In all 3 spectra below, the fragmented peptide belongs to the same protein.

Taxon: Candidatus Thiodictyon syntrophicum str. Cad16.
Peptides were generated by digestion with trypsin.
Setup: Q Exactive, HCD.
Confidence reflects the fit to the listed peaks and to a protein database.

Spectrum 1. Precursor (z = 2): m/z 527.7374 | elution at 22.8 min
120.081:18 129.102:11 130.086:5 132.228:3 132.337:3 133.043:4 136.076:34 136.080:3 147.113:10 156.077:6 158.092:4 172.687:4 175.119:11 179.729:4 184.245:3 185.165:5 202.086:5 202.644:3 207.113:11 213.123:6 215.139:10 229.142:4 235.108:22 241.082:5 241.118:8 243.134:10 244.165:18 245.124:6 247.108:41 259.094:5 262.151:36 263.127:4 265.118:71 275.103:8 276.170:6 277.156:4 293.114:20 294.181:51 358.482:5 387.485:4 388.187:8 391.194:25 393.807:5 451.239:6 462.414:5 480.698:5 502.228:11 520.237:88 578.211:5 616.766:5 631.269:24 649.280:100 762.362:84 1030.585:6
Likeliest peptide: EYLEEESR [99%]
Fragment ions: 136.076 = Imm-Y | 158.092 = y1-NH3 | 175.119 = y1 | 215.139 = int LE-CO | 241.082 = int EE-H2O | 243.134 = int LE | 245.124 = y2-NH3 | 259.094 = int EE | 262.151 = y2 | 265.118 = a2 | 275.103 = b2-H2O | 277.156 = int YL | 293.114 = b2 | 388.187 = b3-H2O | 391.194 = y3 | 502.228 = y4-H2O | 520.237 = y4 | 631.269 = y5-H2O | 649.280 = y5 | 762.362 = y6

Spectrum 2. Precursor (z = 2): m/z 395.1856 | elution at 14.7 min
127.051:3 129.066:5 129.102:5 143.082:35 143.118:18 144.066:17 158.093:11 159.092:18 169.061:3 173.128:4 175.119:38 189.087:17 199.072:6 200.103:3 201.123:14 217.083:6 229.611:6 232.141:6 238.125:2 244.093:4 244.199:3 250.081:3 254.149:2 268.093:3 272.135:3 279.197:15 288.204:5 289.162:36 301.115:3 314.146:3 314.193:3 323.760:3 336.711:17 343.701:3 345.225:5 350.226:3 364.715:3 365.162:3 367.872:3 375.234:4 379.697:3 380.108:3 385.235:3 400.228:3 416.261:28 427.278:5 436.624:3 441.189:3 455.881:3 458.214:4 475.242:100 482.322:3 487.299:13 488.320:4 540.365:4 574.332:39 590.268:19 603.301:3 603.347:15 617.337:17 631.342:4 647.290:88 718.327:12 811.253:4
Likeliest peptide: AAGDWGGR [99%]
Fragment ions: 129.066 = int AG | 143.082 = b2 | 158.093 = y1-NH3 | 159.092 = Imm-W | 175.119 = y1 | 200.103 = b3 | 229.611 = y4-NH3++ | 232.141 = y2 | 238.125 = y4++ | 244.093 = int AGD | 272.135 = y3-NH3 | 289.162 = y3 | 458.214 = y4-NH3 | 475.242 = y4 | 590.268 = y5 | 647.290 = y6 | 718.327 = y7
Further peaks fit a co-eluting peptide: DTSAAGLR (2+), giving 217.083 = b2 | 288.204 = y2 | 345.225 = y3 | 416.261 = y4 | 487.299 = y5 | 574.332 = y6

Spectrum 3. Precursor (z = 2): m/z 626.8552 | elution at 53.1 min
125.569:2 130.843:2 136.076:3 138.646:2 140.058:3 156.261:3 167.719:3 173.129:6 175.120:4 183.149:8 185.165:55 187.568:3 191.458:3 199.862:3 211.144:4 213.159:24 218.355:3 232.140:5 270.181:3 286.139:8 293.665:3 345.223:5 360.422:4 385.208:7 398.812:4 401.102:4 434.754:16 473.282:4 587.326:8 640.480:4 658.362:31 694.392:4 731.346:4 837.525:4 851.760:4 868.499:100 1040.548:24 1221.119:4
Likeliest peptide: VLGDPIANQIGR [99%]
Fragment ions: 175.120 = y1 | 183.149 = int PI-CO | 185.165 = a2 | 211.144 = int PI | 213.159 = b2 | 232.140 = y2 | 270.181 = b3 | 286.139 = int LGD | 345.223 = y3 | 385.208 = b4 | 434.754 = y8++ | 473.282 = y4 | 587.326 = y5 | 658.362 = y6 | 868.499 = y8 | 1040.548 = y10

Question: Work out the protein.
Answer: Ubiquinone biosynthesis accessory factor UbiJ (ubiJ, A0A2K8U2F6).

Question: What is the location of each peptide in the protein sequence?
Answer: VLGDPIANQIGR (142-153), AAGDWGGR (157-164), EYLEEESR (175-182).

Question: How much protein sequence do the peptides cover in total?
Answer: 28 out of 226 residues (12%).